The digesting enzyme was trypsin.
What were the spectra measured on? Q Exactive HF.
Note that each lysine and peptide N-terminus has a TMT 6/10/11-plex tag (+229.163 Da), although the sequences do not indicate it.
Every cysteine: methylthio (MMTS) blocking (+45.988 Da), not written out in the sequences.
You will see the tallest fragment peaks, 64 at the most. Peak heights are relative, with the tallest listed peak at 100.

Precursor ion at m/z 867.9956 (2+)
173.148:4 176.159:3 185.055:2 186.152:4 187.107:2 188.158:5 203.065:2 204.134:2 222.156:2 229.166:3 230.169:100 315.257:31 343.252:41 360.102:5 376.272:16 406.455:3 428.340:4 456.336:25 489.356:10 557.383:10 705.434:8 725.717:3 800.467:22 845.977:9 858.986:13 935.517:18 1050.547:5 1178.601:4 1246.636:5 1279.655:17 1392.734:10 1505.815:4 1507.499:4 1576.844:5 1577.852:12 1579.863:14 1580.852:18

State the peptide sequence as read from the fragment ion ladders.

Neutral mass 1733.977 Da (precursor m/z 867.9956, 2+).

For the y series, read from the C-terminus and start from water plus a proton (19.018):
y1 376.272: +357.254 = K(+229.16)
y2 489.356: +113.084 = L/I
y4 705.434: +216.078 = maybe D + T, or E + S; order not shown
y6 935.517: +230.083 = maybe E + T; order not shown
y7 1050.547: +115.030 = D
y8 1178.601: +128.054 = Q
y9 1279.655: +101.054 = T
y10 1392.734: +113.079 = L/I
What is left from the last y ion to MH+: 342.25 = L/I with the terminal +229.16

b series (read from the N-terminus; start 1.007, a proton):
b1 343.252: +342.245 = L/I with the terminal +229.16
b2 456.336: +113.084 = L/I
b3 557.383: +101.047 = T
b5 800.467: +243.084 = maybe D + Q, or E + N, or G + W; order not shown
b ion 1246.636: +446.169 = unidentified residues
Remainder from the last b ion to MH+ minus water: 470.34 = maybe K(+229.16) + L/I; order not shown

Combined: LLTQD(230.083 Da)(216.078 Da)LK. These steps give only the mass of each gap. L stands for leucine or isoleucine, which have the same mass.

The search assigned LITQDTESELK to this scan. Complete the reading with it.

230.083: TE, 230.090 by calculation
216.078: SE, 216.075 by calculation
Total: 1733.982 Da calculated, 1733.977 Da from the precursor.

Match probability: 99%
Annotated peaks: 230.169 = whole tag, 315.257 = a1, 343.252 = b1, 376.272 = y1, 428.340 = a2, 456.336 = b2, 489.356 = y2, 557.383 = b3, 705.434 = y4, 800.467 = b5, 858.986 = parent-H2O²⁺, 935.517 = y6, 1050.547 = y7, 1178.601 = y8, 1246.636 = b9, 1279.655 = y9, 1392.734 = y10